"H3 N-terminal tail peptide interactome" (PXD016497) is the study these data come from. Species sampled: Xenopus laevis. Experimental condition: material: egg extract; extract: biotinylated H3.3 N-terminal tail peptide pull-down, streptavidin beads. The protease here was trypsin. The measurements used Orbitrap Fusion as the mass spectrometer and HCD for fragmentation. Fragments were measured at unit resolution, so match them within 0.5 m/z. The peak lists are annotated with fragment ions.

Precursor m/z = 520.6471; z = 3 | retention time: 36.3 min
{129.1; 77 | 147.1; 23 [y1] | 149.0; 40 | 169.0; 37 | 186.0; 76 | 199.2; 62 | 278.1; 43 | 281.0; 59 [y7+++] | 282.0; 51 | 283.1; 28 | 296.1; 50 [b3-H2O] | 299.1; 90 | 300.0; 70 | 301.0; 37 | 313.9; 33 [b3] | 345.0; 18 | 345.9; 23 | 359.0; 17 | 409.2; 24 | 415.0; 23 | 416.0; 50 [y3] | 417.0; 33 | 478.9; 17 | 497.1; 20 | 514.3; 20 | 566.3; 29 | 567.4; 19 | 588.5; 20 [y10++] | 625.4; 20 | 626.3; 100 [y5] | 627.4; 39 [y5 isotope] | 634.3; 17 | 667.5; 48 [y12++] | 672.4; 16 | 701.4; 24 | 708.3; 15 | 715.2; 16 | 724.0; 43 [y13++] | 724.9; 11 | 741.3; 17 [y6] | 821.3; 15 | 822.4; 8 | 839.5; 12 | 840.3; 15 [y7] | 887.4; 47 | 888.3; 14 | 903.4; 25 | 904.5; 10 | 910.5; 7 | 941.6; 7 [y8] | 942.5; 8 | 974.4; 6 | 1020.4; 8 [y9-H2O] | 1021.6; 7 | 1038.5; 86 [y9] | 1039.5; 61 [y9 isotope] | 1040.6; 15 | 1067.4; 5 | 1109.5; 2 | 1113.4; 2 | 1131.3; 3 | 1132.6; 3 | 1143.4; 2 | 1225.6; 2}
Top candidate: ILSAHPTVDPLRLK, very strong, 99%
Modifications: none
Mass error: -0.0 ppm
Matched intensity: 36%
Cleavages seen: 11 of 13